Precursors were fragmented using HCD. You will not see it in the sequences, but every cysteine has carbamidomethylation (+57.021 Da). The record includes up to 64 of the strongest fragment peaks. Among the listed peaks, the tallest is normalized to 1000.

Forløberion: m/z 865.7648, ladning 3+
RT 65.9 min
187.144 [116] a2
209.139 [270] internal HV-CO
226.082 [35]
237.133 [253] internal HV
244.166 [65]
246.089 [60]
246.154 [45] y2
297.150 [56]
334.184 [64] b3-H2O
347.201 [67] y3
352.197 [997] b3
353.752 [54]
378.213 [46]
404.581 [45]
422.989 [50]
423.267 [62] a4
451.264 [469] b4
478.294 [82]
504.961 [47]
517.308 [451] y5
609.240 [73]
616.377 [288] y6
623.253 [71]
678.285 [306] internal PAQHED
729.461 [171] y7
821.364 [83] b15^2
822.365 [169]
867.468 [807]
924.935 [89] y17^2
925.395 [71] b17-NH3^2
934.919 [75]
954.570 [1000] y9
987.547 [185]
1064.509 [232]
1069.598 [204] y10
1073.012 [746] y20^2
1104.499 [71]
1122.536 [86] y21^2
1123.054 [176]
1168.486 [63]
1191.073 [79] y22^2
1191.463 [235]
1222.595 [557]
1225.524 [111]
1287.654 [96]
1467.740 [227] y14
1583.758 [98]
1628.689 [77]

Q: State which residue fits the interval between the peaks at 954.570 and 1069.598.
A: A difference of 115.028 is observed; it matches aspartate (D), residue mass 115.027.

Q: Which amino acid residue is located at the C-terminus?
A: Residue: arginine (R).

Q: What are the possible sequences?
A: TIHVPAQHEDGPEDDPQLVGITAR [very high]

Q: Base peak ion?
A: The ion y9 accounts for m/z 954.570: the last 9 residues (PQLVGITAR), charge 1+.

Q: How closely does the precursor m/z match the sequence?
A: The calculated m/z equals 865.7648; accordingly, the error equals 0.0 ppm.